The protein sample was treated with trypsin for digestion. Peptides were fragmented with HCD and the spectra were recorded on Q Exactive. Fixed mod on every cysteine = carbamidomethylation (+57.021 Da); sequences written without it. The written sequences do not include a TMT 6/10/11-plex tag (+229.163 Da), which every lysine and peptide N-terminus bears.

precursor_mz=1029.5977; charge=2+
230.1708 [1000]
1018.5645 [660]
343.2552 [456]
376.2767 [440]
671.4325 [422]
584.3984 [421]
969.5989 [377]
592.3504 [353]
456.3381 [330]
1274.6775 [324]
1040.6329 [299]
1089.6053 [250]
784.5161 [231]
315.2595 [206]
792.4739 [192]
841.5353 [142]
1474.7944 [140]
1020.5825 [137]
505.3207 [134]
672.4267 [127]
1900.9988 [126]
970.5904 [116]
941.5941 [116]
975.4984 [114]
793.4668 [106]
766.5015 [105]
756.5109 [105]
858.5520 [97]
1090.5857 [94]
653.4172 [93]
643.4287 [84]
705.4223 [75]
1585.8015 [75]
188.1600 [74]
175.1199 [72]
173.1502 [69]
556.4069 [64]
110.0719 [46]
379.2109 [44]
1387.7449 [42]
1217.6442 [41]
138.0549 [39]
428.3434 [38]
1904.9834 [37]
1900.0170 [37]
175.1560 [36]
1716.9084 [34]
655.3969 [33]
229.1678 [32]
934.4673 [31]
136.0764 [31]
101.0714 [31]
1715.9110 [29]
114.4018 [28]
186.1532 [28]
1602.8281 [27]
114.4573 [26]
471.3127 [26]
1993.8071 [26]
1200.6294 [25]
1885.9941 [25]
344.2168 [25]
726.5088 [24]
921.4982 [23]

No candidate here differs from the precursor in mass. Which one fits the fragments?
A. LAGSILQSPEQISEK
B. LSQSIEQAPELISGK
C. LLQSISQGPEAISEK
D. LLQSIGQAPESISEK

(D)

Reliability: firm
Annotation:
230.17: tag ion
1018.56: y7
343.26: b1
376.28: y1
671.43: b4
584.40: b3
969.60: b7
592.35: y3
456.34: b2
1274.68: y10
1040.63: b8
1089.61: y8
784.52: b5
315.26: a1
792.47: y5
841.54: b6
1474.79: y12
1020.58: parent-H2O 2+
505.32: y2
941.59: a7
766.50: b5-H2O
653.42: b4-H2O
705.42: y4
1585.80: y13-NH3
556.41: a3
1387.74: y11
1217.64: y9
428.34: a2
1716.91: y14 isotope
101.07: Q immonium
1715.91: y14
1602.83: y13
1200.63: y9-NH3
921.50: y6